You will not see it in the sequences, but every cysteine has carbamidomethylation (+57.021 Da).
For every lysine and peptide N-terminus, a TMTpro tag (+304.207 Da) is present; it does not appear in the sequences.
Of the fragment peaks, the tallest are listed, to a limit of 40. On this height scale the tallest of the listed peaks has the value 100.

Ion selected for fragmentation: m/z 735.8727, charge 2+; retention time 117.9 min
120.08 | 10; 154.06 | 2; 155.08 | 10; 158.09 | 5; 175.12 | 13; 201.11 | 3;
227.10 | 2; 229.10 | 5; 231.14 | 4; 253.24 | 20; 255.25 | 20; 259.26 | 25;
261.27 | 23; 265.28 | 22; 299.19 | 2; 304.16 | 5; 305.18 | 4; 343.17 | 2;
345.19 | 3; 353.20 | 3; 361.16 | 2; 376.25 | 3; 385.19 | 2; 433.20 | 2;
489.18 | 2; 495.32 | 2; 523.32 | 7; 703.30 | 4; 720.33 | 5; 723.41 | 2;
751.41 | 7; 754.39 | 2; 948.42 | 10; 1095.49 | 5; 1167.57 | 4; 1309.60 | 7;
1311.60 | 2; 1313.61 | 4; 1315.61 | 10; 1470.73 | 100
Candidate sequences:
1. AFPMPGFDER | 99%
Formula: C61[13C]7H100N14[15N]2O18S | Theoretical neutral mass: 1469.7298 Da | Intensity explained: 50% | Bonds covered: 5 of 9 | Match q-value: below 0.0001 | Measured neutral mass: 1469.731 Da | Stretches of unproven order: P3-M4, P5-D8
Peak assignments:
175.12	y1
304.16	y2
720.33	y6
948.42	y8
1095.49	y9
376.25	b1
523.32	b2
751.41	b4
1167.57	b8
158.09	y1-NH3
703.30	y6-NH3
495.32	a2
723.41	a4
1470.73	prec
120.08	immonium F

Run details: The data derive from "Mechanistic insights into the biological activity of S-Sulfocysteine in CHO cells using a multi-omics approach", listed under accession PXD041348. This sample is of Cricetulus griseus origin. The sample: run type: fraction series; strain: CHO-K1 GS; material: cells; extract: tryptic peptides, high pH reversed-phase fraction; fraction: fraction 3. Digest: trypsin. Mass spectrometer used: timsTOF Pro.